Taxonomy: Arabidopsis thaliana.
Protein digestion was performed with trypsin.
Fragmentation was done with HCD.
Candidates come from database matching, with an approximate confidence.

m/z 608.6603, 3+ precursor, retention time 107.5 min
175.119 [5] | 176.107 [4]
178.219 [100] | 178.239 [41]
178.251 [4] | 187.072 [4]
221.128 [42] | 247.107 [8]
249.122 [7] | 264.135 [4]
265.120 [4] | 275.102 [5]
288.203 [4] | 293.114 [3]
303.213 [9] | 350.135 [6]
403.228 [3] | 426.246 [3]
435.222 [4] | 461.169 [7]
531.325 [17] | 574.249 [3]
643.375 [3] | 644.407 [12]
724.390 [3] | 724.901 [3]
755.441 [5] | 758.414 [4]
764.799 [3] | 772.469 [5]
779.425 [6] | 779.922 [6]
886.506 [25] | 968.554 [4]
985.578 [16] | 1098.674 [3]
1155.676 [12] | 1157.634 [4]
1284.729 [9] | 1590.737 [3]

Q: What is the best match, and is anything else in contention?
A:
- TFQYEGLVNQIIDRK: high, 99%

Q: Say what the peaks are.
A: 187.07 -> int EG, 221.13 -> a2, 249.12 -> b2, 265.12 -> int YE-CO, 275.10 -> int YE-H2O, 293.11 -> int YE, 303.21 -> y2, 350.14 -> int YEG, 531.33 -> y4, 644.41 -> y5, 724.39 -> y12++, 755.44 -> y6-NH3, 772.47 -> y6, 779.43 -> y13-H2O++, 779.92 -> y13-NH3++, 886.51 -> y7, 968.55 -> y8-NH3, 985.58 -> y8, 1098.67 -> y9, 1155.68 -> y10, 1284.73 -> y11

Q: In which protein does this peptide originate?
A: Small ribosomal subunit protein uS4c (rps4, P56799), residues 168 to 182.

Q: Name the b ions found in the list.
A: b2.

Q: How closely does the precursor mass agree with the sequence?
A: Calculated m/z 608.6599 implies an error of +0.7 ppm.